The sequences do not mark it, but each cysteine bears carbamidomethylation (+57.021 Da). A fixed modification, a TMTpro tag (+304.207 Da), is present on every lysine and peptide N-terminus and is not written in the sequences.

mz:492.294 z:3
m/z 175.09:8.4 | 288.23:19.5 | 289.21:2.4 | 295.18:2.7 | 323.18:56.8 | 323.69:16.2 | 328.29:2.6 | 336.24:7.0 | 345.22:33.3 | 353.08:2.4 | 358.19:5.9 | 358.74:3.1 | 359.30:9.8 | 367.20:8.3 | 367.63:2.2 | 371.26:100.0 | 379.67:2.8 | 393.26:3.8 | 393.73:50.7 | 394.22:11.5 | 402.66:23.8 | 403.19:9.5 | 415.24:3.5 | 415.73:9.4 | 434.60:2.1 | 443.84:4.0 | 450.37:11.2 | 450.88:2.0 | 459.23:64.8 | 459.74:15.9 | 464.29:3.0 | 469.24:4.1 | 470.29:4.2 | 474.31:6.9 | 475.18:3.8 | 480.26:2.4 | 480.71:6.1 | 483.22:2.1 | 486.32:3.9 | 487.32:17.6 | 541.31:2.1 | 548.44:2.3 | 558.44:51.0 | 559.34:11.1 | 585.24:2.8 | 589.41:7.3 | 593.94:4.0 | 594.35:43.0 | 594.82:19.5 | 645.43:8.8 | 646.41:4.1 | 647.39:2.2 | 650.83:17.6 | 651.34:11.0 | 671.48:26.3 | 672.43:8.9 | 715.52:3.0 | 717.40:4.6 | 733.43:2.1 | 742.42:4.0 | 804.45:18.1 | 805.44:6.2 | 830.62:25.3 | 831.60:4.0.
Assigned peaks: [(175.09, "y1"), (288.23, "y2"), (323.69, "b5++"), (336.24, "y6++"), (359.30, "y3"), (367.20, "b6++"), (371.26, "y7++"), (393.73, "b7-H2O++"), (402.66, "b7++"), (415.73, "y8++"), (443.84, "y9++"), (450.37, "b8-H2O++"), (459.23, "b8++"), (470.29, "y4-NH3"), (487.32, "y4"), (558.44, "y5"), (559.34, "y5 M+1"), (589.41, "b4"), (594.35, "b11++"), (650.83, "b12++"), (671.48, "y6"), (672.43, "y6 M+1"), (733.43, "b6"), (742.42, "y7"), (804.45, "b7"), (805.44, "b7 M+1")]
Proposed sequence: AGGVGSAIAQALR, secure
Elemental formula: C57[13C]7H112N18[15N]2O19; Calculated mass: 1473.8588 Da; Bonds covered: 9 of 12; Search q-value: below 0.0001; Taxon: Streptomyces formicae; Order not fixed by the main ion series: A1-V4

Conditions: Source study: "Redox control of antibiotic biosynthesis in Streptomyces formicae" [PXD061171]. Sample source (organism): Streptomyces formicae. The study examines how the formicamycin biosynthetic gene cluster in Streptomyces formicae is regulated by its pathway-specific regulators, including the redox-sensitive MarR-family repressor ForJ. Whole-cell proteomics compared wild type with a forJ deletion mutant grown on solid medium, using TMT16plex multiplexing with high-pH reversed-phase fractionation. Recorded for this sample: material: whole-cell biomass; medium: SFM agar; time: 5 days growth. The peptides result from digestion with trypsin. Fragmentation: CID; instrument: Orbitrap Eclipse. The fragment scans are low resolution (about ±0.5 m/z).